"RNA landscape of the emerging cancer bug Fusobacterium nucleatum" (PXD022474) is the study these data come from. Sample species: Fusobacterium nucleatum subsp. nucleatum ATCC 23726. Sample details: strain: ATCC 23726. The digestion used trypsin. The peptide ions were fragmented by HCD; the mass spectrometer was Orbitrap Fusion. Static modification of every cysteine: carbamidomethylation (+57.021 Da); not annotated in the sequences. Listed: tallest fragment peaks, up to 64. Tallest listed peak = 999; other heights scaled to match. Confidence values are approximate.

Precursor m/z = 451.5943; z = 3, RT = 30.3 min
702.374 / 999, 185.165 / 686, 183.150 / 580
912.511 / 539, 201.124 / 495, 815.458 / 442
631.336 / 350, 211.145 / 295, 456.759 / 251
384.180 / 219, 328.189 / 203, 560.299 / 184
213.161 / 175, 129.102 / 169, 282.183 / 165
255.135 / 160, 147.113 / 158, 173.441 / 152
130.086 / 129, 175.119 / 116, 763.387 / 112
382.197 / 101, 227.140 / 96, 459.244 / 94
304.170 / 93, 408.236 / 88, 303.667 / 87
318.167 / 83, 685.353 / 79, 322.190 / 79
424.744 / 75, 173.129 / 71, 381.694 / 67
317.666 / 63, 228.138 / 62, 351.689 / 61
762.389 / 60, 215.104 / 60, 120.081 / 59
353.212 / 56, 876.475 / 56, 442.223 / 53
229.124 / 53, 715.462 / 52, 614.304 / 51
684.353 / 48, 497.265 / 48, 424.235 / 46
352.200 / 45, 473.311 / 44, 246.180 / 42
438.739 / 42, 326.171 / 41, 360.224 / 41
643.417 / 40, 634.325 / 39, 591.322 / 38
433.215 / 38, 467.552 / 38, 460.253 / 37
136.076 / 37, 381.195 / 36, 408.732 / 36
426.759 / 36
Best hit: LVDIPLAATHFR (99%)
Chemical formula: C63H101N17O16 | Calculated mass: 1351.7612 Da | Bond coverage: 9 of 11 | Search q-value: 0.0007 | Protein: Aldehyde dehydrogenase (NAD) family protein (aldA, D5RD92) | Position in protein: 105-116
Assigned peaks:
120.081	imm(F)
175.119	y1
183.150	internal-IP-CO
185.165	a2
211.145	internal-IP
213.161	b2
215.104	internal-VD
282.183	internal-PLA
322.190	y2
326.171	internal-DIP
328.189	b3
351.689	y6 2+
408.236	y7 2+
442.223	y3-NH3
456.759	y8 2+
560.299	y4
614.304	y5-NH3
631.336	y5
685.353	y6-NH3
702.374	y6
815.458	y7
912.511	y8